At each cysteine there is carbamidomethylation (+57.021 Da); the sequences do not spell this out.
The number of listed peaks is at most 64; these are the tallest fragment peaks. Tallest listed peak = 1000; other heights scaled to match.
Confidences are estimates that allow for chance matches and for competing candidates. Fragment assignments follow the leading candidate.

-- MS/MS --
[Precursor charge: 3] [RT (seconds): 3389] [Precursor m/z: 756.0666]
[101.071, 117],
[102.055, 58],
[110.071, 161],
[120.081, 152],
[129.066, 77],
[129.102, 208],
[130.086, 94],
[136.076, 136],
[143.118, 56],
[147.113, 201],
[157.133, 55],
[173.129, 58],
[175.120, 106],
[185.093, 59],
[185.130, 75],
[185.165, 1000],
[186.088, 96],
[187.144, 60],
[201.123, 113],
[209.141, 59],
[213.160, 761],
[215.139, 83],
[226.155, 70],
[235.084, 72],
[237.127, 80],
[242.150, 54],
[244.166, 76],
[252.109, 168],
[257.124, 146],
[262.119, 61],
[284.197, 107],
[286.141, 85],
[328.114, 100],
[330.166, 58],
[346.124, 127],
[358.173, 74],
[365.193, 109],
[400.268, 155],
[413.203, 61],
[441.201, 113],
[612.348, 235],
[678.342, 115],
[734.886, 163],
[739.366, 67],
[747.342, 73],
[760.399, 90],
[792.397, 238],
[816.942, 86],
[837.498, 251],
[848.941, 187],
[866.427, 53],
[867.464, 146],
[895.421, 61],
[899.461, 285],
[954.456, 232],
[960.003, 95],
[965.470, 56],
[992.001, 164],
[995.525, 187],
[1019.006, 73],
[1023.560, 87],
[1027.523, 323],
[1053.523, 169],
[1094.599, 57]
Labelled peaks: y1 at 147.113; y2 at 244.166; y3 at 400.268; y5 at 612.348; y7 at 837.498; y9 at 1023.560; y10 at 1094.599; y12 2+ at 678.342; y13 2+ at 734.886; y14 2+ at 792.397; y15 2+ at 848.941; y16 2+ at 899.461; y18 2+ at 992.001; y19 2+ at 1027.523; b2 at 213.160; b3 at 284.197; y1-H2O at 129.102; y1-NH3 at 130.086; y2-H2O at 226.155; y14-CH4SO 2+ at 760.399; y15-CH4SO 2+ at 816.942; y16-CH4SO 2+ at 867.464; y18-CH4SO 2+ at 960.003; y19-CH4SO 2+ at 995.525; y19-NH3 2+ at 1019.006; a2 at 185.165; internal AG at 129.066; internal LA-CO at 157.133; internal LA at 185.130; internal GQ at 186.088; internal TL-CO at 187.144; internal TL at 215.139; internal LAG at 242.150; internal AGQ at 257.124; internal TLD at 330.166; internal AGQT at 358.173; immonium Q at 101.071; immonium E at 102.055
Possible identities:
1. VLAGQTLDINM[Oxidation]AGEPKPDRPK [very strong]
PTMs: oxidation on M11; Chemical formula: C97H164N28O32S; Theoretical neutral mass: 2265.1787 Da; Precursor error: -0.3 ppm; Share of listed intensity explained: 71%; Organism: Homo sapiens

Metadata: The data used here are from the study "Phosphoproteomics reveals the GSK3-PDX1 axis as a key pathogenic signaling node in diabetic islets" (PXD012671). Species in the dataset: Homo sapiens and Mus musculus. The sample: material: pancreatic islets. The enzyme used for digestion was trypsin. Note that the data were acquired on Q Exactive with HCD fragmentation.